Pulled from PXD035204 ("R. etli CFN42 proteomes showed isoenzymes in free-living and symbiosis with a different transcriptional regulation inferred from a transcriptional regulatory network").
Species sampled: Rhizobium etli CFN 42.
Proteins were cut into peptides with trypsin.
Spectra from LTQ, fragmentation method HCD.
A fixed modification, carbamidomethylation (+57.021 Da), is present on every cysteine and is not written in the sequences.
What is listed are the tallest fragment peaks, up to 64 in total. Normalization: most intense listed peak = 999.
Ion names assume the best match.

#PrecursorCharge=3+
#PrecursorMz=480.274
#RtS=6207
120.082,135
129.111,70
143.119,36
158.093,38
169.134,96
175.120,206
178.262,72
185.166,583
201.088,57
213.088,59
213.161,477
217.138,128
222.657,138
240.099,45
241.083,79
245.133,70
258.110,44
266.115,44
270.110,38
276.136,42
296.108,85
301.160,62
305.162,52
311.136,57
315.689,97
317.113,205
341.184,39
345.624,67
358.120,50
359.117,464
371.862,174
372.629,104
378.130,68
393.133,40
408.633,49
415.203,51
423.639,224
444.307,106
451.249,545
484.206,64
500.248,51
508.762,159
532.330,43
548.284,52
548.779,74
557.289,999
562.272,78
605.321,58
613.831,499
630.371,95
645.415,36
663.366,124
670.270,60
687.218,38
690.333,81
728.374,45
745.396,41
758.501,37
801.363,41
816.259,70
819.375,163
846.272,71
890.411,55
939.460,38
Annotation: 158.093 -> y1-NH3+, 175.120 -> y1+, 185.166 -> a2+, 213.088 -> internal-PD, 213.161 -> b2+, 222.657 -> y3++, 270.110 -> internal-PDG, 315.689 -> y5++, 371.862 -> y10+++, 444.307 -> y3+, 451.249 -> y8++, 484.206 -> internal-PDGVD, 500.248 -> y9-NH3++, 508.762 -> y9++, 548.284 -> y10-H2O++, 548.779 -> y10-NH3++, 557.289 -> y10++, 605.321 -> y11-NH3++, 613.831 -> y11++, 630.371 -> y5+, 663.366 -> y12++, 728.374 -> y6-NH3+, 745.396 -> y6+
Ranking:
* IVLPDGVDADIRR | 99%
Elemental formula: C62H107N19O20 | Calculated monoisotopic mass: 1437.7940 Da | Protein: Glutathione S-transferase protein (RHE_CH04014, Q2K328) | Organism: Rhizobium etli | Measured neutral mass: 1437.800 Da | Order not shown by the fragments: G6-V7, A9-D10, I11-R12